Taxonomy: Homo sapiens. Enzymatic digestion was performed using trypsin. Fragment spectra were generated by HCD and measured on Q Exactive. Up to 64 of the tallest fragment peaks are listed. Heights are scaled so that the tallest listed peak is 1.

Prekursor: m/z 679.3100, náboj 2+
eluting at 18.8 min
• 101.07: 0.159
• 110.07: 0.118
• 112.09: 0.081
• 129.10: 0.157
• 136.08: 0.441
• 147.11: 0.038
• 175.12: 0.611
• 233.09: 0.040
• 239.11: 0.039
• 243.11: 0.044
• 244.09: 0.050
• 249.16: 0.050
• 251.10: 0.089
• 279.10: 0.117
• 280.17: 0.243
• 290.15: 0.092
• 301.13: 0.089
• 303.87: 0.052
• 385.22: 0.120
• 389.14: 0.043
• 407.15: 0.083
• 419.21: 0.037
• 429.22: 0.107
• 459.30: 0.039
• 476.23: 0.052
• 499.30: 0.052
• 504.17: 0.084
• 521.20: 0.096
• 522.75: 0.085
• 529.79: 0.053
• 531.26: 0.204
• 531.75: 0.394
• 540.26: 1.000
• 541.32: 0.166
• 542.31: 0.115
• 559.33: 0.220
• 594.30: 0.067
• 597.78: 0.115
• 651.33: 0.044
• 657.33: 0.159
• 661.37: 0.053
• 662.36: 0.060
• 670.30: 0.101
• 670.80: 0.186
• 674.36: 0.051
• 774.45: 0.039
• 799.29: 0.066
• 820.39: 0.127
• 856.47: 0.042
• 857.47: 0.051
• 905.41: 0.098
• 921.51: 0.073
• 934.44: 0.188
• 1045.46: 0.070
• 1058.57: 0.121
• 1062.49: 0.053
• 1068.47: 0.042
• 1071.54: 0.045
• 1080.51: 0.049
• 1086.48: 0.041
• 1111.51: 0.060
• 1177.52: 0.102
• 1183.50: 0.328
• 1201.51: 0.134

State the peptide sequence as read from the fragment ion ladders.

The precursor at m/z 679.3100, charge 2+, has a neutral mass of 1356.605 Da.

We read the y series from the C-terminus, starting from water plus a proton (19.018):
y1 175.12: +156.10 = R
y2 290.15: +115.03 = D
y4 559.33: +269.18 = perhaps L/I + R (order unknown)
y5 674.36: +115.03 = D
Subtract the last y ion from the whole peptide (MH+): 683.25 = unidentified residues

b series from the N-terminal end, starting value H+ (1.007):
b2 279.10: +278.09 = perhaps D + Y, or F + M, or M + M(+15.99) (order unknown)
b3 407.15: +128.05 = Q
b4 521.20: +114.05 = N
b6 799.29: +278.09 = perhaps D + Y, or F + M, or M + M(+15.99) (order unknown)
b8 1068.47: +269.18 = perhaps L/I + R (order unknown)
b9 1183.50: +115.03 = D
Whole peptide (MH+, less water) minus the last b ion: 156.10 = R

Between the cleavages of b 521.20 and y 674.36, by the precursor mass: 163.06 = Y

These steps get as far as (278.09 Da)QNYD(269.18 Da)DR, leaving the gaps open.

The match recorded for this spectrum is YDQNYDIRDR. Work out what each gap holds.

YD weighs 278.090, for the gap of 278.09.
IR weighs 269.185, for the gap of 269.18.
Calculated mass 1356.606 Da; observed 1356.605 Da.

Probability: 99%
Assignments:
  540.26 y8^2+
  175.12 y1
  136.08 Imm-Y
  531.75 y8-17^2+
  1183.50 b9
  559.33 y4
  531.26 y8-18^2+
  934.44 y7-17
  670.80 p-17^2+
  541.32 y4-18
  101.07 Imm-Q
  657.33 y5-17
  820.39 y6-17
  385.22 DIR internal
  279.10 b2
  597.78 y9^2+
  542.31 y4-17
  429.22 y3-17
  1177.52 y9-17
  670.30 p-18^2+
  521.20 b4
  290.15 y2
  251.10 a2
  504.17 b4-17
  407.15 b3
  112.09 Imm-R-17
  799.29 b6
  1062.49 y8-17
  476.23 y7^2+
  674.36 y5
  244.09 DQ internal
  243.11 QN internal
  389.14 b3-18
  1068.47 b8
  419.21 y6^2+